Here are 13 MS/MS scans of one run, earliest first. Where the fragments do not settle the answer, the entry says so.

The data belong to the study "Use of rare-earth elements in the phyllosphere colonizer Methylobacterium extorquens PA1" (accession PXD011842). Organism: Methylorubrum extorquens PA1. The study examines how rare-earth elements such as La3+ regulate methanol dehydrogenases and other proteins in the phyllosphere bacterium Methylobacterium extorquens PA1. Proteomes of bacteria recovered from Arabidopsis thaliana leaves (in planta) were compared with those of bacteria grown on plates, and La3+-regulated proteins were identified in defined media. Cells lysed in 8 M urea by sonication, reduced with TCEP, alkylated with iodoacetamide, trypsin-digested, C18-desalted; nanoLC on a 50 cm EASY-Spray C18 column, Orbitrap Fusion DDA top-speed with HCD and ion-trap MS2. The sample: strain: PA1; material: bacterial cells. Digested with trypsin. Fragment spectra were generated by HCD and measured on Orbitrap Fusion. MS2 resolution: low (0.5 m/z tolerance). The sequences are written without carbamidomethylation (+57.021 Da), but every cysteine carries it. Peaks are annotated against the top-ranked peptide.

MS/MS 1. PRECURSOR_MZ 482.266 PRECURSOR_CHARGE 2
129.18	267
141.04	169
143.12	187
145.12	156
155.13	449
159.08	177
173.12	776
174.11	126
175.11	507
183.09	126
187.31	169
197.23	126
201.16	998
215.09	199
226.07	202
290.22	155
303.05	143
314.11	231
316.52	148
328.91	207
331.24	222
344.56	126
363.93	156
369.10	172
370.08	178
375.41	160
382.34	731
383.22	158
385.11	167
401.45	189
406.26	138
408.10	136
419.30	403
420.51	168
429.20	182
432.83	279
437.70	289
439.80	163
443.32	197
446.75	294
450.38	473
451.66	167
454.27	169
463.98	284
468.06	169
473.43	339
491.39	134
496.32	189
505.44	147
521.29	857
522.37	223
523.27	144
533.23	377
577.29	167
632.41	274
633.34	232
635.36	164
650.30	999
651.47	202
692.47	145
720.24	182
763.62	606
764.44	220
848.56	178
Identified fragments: 303.05 -> y2; 450.38 -> y3; 521.29 -> y4; 650.30 -> y5; 763.62 -> y6; 382.34 -> y6++; 201.16 -> b2; 314.11 -> b3; 443.32 -> b4; 129.18 -> y1-H2O; 632.41 -> y5-H2O; 183.09 -> b2-H2O; 496.32 -> b5-H2O; 173.12 -> a2; 473.43 -> p-H2O++; 522.37 -> y4 isotope; 651.47 -> y5 isotope; 764.44 -> y6 isotope
ID: AEIEAFRK - 95%
Mods: none
Monoisotopic mass: 962.5185 Da
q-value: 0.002

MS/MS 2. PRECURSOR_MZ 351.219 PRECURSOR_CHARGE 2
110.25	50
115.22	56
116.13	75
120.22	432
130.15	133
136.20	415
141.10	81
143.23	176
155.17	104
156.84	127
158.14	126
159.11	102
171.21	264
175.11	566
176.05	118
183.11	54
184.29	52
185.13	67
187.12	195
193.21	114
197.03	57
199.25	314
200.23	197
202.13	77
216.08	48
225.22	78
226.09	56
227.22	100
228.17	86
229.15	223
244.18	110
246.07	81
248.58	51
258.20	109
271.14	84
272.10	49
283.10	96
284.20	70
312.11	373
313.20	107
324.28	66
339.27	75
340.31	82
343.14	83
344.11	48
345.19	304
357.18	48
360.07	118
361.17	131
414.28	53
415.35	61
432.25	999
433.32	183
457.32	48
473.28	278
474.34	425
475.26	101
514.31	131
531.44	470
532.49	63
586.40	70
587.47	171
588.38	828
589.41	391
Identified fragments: 175.11 -> y1; 246.07 -> y2; 345.19 -> y3; 432.25 -> y4; 531.44 -> y5; 588.38 -> y6; 171.21 -> b2; 357.18 -> b4; 158.14 -> y1-NH3; 229.15 -> y2-NH3; 414.28 -> y4-H2O; 514.31 -> y5-NH3; 339.27 -> b4-H2O; 143.23 -> a2; 433.32 -> y4 isotope; 532.49 -> y5 isotope; 589.41 -> y6 isotope
ID: LGVSVAR - 98%
Mods: none
Monoisotopic mass: 700.4232 Da
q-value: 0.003

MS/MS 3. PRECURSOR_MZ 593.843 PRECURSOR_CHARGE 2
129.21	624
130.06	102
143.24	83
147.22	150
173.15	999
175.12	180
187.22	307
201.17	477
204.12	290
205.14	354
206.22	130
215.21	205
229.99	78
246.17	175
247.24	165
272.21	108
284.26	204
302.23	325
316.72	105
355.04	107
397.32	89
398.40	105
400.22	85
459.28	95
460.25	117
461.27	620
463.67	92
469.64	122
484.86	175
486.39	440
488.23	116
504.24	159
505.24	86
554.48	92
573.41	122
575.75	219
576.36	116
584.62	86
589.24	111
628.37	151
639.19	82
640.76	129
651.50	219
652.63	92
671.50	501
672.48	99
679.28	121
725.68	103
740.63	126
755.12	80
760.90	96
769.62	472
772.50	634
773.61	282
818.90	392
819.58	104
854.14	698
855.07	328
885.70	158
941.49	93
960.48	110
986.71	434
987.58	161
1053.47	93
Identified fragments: 175.12 -> y1; 486.39 -> y4; 671.50 -> y6; 772.50 -> y7; 885.70 -> y8; 986.71 -> y9; 201.17 -> b2; 302.23 -> b3; 573.41 -> b6; 284.26 -> b3-H2O; 397.32 -> b4-H2O; 173.15 -> a2; 672.48 -> y6 isotope; 773.61 -> y7 isotope; 987.58 -> y9 isotope
ID: TVTLTGQPTLR - 98%
Mods: none
Monoisotopic mass: 1185.6717 Da
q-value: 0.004

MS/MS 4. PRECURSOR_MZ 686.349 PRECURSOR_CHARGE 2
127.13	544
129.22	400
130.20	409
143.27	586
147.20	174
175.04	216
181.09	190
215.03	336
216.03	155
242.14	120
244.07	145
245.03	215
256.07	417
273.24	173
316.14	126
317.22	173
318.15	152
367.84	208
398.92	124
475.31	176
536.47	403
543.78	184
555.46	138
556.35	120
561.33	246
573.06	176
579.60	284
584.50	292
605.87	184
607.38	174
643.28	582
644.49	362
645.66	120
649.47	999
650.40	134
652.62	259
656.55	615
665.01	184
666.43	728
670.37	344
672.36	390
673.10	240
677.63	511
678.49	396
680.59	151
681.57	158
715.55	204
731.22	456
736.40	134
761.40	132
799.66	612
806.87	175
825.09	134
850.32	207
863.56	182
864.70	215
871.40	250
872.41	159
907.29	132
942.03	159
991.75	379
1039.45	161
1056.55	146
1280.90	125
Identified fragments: -
ID: unknown

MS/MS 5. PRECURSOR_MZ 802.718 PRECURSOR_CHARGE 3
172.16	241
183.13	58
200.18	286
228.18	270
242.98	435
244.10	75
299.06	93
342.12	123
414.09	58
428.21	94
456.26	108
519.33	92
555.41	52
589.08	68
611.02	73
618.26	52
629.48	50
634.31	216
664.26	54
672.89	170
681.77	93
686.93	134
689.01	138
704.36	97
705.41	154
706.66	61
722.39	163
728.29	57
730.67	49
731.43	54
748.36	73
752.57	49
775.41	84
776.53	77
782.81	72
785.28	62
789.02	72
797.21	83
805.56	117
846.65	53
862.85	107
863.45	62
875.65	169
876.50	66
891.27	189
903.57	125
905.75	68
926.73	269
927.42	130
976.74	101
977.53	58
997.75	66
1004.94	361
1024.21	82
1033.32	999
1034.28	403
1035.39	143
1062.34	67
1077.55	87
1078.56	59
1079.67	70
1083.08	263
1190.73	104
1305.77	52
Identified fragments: -
ID: not identified

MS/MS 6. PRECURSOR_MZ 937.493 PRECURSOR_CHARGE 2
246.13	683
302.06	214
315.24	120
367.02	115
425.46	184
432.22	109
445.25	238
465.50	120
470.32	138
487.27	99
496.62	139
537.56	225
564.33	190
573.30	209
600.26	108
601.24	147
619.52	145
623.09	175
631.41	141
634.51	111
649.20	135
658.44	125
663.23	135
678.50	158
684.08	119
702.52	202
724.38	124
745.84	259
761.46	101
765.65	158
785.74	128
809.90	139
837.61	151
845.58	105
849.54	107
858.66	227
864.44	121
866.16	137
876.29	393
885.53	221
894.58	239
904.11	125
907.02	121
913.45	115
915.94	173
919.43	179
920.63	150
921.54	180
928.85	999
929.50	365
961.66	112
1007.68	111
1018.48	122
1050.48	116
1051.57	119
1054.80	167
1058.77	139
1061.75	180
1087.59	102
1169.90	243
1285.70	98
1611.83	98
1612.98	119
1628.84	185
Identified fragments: -
ID: unassigned

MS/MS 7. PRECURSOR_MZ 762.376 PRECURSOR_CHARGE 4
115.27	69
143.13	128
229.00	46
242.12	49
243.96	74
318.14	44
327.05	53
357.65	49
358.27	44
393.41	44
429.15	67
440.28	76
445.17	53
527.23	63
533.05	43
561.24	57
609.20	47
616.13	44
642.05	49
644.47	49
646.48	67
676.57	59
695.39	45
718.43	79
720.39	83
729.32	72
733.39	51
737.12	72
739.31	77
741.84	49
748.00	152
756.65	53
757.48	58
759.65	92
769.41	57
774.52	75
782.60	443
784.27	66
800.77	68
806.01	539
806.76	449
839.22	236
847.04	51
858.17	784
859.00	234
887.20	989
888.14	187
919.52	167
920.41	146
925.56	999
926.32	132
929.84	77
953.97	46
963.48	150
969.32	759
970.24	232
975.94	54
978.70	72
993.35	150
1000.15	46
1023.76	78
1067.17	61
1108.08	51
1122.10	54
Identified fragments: -
ID: unidentified

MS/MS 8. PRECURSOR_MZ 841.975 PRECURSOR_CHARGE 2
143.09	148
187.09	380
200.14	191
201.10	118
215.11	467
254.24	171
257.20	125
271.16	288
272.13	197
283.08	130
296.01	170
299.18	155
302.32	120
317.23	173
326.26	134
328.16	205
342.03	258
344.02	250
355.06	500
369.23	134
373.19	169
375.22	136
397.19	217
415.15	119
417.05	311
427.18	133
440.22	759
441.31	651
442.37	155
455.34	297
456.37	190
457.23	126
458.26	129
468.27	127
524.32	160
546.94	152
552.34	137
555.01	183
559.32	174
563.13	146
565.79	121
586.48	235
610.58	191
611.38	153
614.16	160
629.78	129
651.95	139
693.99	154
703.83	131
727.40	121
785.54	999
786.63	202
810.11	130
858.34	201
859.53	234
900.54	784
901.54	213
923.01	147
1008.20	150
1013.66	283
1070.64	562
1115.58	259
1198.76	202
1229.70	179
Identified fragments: -
ID: unassigned

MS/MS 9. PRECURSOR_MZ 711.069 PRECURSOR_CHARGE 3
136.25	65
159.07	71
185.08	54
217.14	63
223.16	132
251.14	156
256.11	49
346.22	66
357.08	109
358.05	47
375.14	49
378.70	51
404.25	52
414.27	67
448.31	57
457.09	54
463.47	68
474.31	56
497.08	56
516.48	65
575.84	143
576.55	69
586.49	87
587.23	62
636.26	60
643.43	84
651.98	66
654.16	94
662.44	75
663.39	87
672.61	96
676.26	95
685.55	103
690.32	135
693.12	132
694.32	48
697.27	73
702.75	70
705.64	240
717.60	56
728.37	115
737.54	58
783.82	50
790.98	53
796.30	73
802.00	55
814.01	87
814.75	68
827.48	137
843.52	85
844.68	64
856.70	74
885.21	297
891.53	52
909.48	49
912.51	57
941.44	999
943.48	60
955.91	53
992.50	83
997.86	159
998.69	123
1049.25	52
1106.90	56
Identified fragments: -
ID: no confident match

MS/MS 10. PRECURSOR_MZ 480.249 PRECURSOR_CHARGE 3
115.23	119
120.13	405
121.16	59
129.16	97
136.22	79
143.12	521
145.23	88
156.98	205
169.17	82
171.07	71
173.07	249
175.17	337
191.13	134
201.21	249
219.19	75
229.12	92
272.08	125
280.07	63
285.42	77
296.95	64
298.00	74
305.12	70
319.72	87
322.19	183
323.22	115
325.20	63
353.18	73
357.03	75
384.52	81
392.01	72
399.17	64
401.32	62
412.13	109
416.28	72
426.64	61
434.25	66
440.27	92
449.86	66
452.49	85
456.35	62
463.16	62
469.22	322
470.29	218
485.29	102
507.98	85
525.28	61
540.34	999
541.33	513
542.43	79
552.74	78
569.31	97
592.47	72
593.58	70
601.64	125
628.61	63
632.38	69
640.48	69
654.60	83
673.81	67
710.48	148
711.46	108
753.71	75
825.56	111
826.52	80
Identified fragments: 175.17 -> y1; 322.19 -> y2; 469.22 -> y3; 540.34 -> y4; 710.48 -> y6; 825.56 -> y7; 143.12 -> b2; 325.20 -> b4-H2O; 120.13 -> immonium F
ID: AAAEASLDGLAFFR - 98%
Mods: none
Monoisotopic mass: 1437.7252 Da
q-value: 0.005

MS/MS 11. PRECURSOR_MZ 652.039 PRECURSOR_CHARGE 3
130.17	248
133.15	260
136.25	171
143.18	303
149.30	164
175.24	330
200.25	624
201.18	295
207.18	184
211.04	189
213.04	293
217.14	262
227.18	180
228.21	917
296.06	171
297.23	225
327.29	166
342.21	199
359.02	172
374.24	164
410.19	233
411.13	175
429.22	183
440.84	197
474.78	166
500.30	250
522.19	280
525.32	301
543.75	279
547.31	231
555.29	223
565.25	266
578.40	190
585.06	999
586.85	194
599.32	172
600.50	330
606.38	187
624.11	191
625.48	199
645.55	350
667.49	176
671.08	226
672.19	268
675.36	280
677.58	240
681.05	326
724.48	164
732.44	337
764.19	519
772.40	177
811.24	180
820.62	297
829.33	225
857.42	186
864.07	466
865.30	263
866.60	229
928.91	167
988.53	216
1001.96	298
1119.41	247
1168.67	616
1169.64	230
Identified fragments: 175.24 -> y1; 675.36 -> y6; 1168.67 -> y11; 585.06 -> y11++; 764.19 -> y15++; 820.62 -> y16++; 864.07 -> y17++; 228.21 -> b2; 555.29 -> b11++; 211.04 -> b2-NH3; 297.23 -> b3-H2O; 410.19 -> b4-H2O; 200.25 -> a2; 1169.64 -> y11 isotope
ID: NLSLGAVMPLLGLGSPMKR - 85%
Mods: none
Monoisotopic mass: 1953.0904 Da
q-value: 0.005

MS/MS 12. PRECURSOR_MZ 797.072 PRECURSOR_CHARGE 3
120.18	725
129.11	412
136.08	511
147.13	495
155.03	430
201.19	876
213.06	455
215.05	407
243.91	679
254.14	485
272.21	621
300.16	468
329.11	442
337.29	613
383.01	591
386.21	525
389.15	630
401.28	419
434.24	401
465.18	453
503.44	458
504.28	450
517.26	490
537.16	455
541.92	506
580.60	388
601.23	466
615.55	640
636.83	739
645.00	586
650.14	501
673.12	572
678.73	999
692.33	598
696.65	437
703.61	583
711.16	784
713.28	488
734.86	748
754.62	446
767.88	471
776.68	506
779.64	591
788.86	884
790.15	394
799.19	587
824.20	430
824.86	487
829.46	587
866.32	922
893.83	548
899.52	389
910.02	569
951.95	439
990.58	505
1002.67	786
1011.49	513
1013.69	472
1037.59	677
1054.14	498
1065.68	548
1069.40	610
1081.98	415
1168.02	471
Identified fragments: -
ID: no peptide assigned

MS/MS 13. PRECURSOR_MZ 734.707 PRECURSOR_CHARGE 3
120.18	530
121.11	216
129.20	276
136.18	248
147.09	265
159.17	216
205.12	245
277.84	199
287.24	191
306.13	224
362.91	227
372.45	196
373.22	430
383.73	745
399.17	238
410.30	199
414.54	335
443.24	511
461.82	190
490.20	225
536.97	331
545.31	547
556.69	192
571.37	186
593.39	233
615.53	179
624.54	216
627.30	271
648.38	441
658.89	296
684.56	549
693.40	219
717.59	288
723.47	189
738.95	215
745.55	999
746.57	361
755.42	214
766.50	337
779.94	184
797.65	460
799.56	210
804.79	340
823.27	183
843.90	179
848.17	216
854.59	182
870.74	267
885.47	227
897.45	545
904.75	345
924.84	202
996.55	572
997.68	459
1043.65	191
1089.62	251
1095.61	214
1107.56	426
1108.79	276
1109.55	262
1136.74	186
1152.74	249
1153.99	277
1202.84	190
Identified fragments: -
ID: no confident match